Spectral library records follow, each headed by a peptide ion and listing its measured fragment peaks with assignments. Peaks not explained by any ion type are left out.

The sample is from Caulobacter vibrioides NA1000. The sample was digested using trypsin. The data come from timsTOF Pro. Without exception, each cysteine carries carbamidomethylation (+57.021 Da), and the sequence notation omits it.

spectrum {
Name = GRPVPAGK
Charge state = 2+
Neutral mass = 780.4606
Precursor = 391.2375
214.128 | 5 b2; 226.117 | 5 internal PAG; 294.154 | 14 b3-NH3; 309.177 | 5 b7-H2O(2+); 311.184 | 6 b3
372.225 | 14 y4; 393.219 | 4 b4-NH3; 410.252 | 94 b4; 550.344 | 100 a6; 578.340 | 26 b6
607.367 | 44 a7; 635.359 | 23 b7
}
Est. probability: 0.99